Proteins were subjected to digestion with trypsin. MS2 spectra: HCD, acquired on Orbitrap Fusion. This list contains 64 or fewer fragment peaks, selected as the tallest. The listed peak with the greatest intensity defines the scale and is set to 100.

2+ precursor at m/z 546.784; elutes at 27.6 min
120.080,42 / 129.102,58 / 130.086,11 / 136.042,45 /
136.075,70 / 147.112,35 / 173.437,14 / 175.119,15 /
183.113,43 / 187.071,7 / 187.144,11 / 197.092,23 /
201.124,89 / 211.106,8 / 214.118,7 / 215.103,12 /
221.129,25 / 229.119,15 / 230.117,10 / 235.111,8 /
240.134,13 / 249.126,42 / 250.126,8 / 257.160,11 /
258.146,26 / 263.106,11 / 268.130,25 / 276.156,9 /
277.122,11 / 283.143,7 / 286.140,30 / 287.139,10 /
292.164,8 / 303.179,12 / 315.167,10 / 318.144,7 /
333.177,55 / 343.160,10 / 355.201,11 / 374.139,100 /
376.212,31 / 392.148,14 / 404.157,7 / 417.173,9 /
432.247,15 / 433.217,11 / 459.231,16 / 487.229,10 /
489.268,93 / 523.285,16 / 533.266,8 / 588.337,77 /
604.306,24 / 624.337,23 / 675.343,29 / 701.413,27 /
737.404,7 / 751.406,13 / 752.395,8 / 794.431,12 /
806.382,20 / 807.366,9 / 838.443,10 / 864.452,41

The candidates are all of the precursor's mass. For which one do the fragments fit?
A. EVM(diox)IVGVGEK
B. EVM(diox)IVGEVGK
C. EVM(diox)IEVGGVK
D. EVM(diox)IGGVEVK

A
Compare the matched b and y ions: 11 for A, 9 for B, 6 for C and 6 for D.

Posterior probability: 90%
Marked peaks:
m/z 129.102: y1-18
m/z 130.086: y1-17
m/z 147.112: y1
m/z 187.071: internal GE
m/z 201.124: a2
m/z 211.106: b2-18
m/z 214.118: internal GVG
m/z 229.119: b2
m/z 235.111: internal VM(diox)-28
m/z 249.126: internal M(diox)I-28
m/z 258.146: y2-18
m/z 263.106: internal VM(diox)
m/z 268.130: internal VGE-18
m/z 276.156: y2
m/z 277.122: internal M(diox)I
m/z 286.140: internal VGE
m/z 315.167: y3-18
m/z 333.177: y3
m/z 343.160: internal GVGE
m/z 374.139: b3-18
m/z 392.148: b3
m/z 432.247: y4
m/z 487.229: b4-18
m/z 489.268: y5
m/z 588.337: y6
m/z 604.306: b5
m/z 701.413: y7
m/z 864.452: y8